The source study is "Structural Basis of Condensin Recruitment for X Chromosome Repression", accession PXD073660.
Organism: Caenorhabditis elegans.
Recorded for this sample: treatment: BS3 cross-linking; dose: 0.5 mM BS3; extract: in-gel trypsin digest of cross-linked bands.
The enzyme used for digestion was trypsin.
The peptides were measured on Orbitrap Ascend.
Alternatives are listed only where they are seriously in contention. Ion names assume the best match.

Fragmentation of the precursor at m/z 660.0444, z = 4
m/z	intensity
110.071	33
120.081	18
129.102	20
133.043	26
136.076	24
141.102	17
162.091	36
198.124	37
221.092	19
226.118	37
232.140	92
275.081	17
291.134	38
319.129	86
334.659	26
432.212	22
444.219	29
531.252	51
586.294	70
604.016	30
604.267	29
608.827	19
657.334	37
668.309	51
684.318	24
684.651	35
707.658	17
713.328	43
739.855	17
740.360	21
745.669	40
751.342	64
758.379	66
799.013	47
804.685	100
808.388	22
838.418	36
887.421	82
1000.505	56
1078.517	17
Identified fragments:
232.14 y2+
444.22 y4+
531.25 y5+
668.31 y6+
334.66 y6++
838.42 y8+
739.86 y13++
808.39 y14++
684.32 y18+++
226.12 b3-H2O+
110.07 imm H
120.08 imm F
133.04 imm C(cam)
136.08 imm Y
684.65 y18+++ iso1
740.36 y13++ iso1
Possible peptides:
* GSVC[Carbamidomethyl]NS[Dehydrated]SNSFHSLNYYGIHSPDGR (0.10)
* GSVC[Carbamidomethyl]NSS[Dehydrated]NSFHSLNYYGIHSPDGR (0.10)
* GSVC[Carbamidomethyl]NSSNS[Dehydrated]FHSLNYYGIHSPDGR (0.10)
* GS[Dehydrated]VC[Carbamidomethyl]NSSNSFHSLNYYGIHSPDGR (0.05)
Same sequence; the site is what is uncertain.
Measured neutral mass: 2636.148 Da